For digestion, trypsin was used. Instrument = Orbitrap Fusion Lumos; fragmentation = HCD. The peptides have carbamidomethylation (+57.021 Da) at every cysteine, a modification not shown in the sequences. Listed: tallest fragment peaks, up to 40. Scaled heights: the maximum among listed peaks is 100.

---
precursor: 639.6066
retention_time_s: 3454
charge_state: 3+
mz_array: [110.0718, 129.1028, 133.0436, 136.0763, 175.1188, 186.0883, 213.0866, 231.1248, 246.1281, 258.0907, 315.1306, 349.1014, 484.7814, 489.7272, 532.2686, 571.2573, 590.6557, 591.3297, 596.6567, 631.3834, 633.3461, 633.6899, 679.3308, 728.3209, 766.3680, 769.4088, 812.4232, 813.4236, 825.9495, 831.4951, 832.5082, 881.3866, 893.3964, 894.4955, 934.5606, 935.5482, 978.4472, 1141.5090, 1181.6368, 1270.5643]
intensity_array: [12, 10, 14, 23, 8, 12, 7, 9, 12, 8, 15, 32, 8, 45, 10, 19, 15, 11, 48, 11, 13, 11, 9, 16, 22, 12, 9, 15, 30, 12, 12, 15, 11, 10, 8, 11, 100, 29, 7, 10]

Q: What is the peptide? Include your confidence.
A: MGCINAEYPDSFGHYR (99%)

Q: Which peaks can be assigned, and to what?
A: Imm-H at 110.0718, Imm-C(cam) at 133.0436, Imm-Y at 136.0763, y1 at 175.1188, int(NA) at 186.0883, int(PD) at 213.0866, int(NAE) at 315.1306, b3 at 349.1014, y8^2 at 489.7272, y4 at 532.2686, y9^2 at 571.2573, y5 at 679.3308, y12^2 at 728.3209, y6 at 766.3680, y7 at 881.3866, y15^2 at 893.3964, y8 at 978.4472, y9 at 1141.5090, y10 at 1270.5643

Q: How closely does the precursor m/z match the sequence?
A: That is an error of -0.1 ppm, since the calculated m/z is 639.6067.

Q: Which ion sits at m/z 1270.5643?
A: That peak, m/z 1270.5643, is y10: the last 10 residues (EYPDSFGHYR), charge 1+.

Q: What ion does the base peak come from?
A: m/z 978.4472 is y8: the last 8 residues (PDSFGHYR), charge 1+.

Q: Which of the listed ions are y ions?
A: y1, y4, y5, y6, y7, y8, y9, y10, y12 and y15.